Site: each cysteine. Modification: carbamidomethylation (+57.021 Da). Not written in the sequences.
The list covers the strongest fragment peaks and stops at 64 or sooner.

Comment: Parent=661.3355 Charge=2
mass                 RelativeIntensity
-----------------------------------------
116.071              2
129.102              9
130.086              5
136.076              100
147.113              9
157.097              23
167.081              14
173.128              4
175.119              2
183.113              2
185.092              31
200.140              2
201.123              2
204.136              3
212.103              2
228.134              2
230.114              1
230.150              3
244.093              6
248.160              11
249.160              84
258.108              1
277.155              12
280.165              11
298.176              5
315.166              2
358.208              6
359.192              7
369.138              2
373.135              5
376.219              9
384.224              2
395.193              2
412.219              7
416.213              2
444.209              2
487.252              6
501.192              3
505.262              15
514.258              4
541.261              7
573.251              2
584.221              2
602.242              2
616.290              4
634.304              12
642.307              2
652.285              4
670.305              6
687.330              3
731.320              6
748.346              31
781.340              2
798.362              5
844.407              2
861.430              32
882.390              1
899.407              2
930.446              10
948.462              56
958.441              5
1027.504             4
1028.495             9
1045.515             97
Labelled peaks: 147.113 is y1; 248.160 is y2; 376.219 is y3; 505.262 is y4; 634.304 is y5; 748.346 is y6; 861.430 is y7; 948.462 is y8; 1045.515 is y9; 277.155 is b2; 129.102 is y1-H2O; 130.086 is y1-NH3; 230.150 is y2-H2O; 358.208 is y3-H2O; 359.192 is y3-NH3; 487.252 is y4-H2O; 616.290 is y5-H2O; 731.320 is y6-NH3; 844.407 is y7-NH3; 930.446 is y8-H2O; 1027.504 is y9-H2O; 1028.495 is y9-NH3; 514.258 is y9-H2O^2; 249.160 is a2; 157.097 is PS-CO internal; 167.081 is PS-H2O internal; 173.128 is SL-CO internal; 183.113 is SL-H2O internal; 185.092 is PS internal; 200.140 is LN-CO internal; 201.123 is SL internal; 212.103 is QT-H2O internal; 228.134 is LN internal; 230.114 is QT internal; 244.093 is NE internal; 258.108 is EQ internal; 280.165 is LPS-H2O internal; 298.176 is LPS internal; 315.166 is SLN internal; 373.135 is NEE internal; 412.219 is PSLN internal; 444.209 is SLNE internal; 501.192 is NEEQ internal; 541.261 is PSLNE internal; 670.305 is PSLNEE internal; 136.076 is immonium Y
Likeliest peptide: YLPSLNEEQTK
Confidence: 0.99
Molecular formula: C58H92N14O21; Share of listed intensity explained: 94%; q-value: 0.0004; Organism: Spodoptera frugiperda; Residues the ladder does not order: Y1-L2

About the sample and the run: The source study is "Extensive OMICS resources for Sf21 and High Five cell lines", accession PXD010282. Organisms in this study: Spodoptera frugiperda and Trichoplusia ni. Recorded for this sample: strain: Sf21; material: cells; extract: tryptic peptides, high pH reversed-phase prefractionated; method: MaxQuant Andromeda peak list, HCD FTMS. Cleavage enzyme: trypsin. Fragments with a clear isotope pattern were recalculated as singly charged ions.